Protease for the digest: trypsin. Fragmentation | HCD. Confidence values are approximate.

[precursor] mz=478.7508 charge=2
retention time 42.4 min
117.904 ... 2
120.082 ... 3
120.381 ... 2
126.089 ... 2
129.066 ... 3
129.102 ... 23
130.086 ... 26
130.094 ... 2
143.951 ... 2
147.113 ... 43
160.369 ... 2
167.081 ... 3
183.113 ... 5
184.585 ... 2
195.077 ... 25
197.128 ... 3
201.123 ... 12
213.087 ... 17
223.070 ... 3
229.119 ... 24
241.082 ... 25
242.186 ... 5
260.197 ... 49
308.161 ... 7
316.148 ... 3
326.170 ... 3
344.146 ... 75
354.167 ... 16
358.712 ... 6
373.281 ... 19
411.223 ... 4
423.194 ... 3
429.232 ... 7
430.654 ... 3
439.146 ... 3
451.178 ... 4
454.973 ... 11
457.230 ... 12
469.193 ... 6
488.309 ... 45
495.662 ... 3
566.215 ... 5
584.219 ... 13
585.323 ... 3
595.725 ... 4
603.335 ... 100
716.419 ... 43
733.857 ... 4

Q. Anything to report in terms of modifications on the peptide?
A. Yes. Modification(s): cyclisation to pyroglutamate on the N-terminus.

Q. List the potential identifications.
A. (pyro)-QELDDILK
Conf.: secure

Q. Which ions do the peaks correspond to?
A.
mz,ion
603.335,y5+
344.146,internal LDD
260.197,y2+
488.309,y4+
147.113,y1+
716.419,y6+
130.086,y1-NH3+
241.082,b2+
229.119,internal LD
129.102,y1-H2O+
373.281,y3+
213.087,a2+
354.167,b3+
584.219,b5+
201.123,internal LD-CO
457.230,internal LDDI
469.193,b4+
358.712,y6++
566.215,b5-H2O+
242.186,y2-H2O+
451.178,b4-H2O+
326.170,a3+
585.323,y5-H2O+
223.070,b2-H2O+

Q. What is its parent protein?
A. Chromodomain-helicase-DNA-binding protein 5 (CHD5, Q8TDI0), residues 1187 to 1194; it is shared, with other genes numbering 2.

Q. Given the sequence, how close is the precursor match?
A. Against the calculated m/z of 478.7504, the error is +0.9 ppm.

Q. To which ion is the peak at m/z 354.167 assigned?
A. mz=354.167; ion=b3+; description=the first 3 residues (QEL), charge 1+

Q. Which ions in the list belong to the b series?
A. b2, b3, b4 and b5.